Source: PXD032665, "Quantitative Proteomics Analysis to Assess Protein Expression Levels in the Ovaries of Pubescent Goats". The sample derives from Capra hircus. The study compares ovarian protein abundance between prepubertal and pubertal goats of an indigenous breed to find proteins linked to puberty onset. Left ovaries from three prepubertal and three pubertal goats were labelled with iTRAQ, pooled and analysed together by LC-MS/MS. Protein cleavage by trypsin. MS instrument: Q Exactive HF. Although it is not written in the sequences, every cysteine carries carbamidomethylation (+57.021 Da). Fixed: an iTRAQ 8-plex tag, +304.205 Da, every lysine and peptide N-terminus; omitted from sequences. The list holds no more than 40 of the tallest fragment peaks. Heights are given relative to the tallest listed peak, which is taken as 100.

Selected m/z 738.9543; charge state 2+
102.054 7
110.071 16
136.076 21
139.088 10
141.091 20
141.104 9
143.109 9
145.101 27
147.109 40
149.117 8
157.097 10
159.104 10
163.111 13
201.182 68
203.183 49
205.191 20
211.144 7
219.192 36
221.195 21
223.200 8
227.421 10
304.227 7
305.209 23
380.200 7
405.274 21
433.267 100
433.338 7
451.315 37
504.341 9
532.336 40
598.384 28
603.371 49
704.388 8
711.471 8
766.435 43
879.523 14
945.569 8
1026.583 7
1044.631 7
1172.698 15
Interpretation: QVAYIFK (99%)
Modifications: only the fixed ones | Chemical formula: C57[13C]14H113N15[15N]2O16 | Calculated mass: 1475.8962 Da | Matched intensity: 49% | Bond coverage: 6 of 6 | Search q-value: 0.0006 | Residues the ladder does not order: none
Peak identities: 136.076 Y immonium, 305.209 cleaved tag, 405.274 a_1, 433.267 b_1, 451.315 y_1, 504.341 a_2, 532.336 b_2, 598.384 y_2, 603.371 b_3, 711.471 y_3, 766.435 b_4, 879.523 b_5, 945.569 y_5, 1026.583 b_6, 1044.631 y_6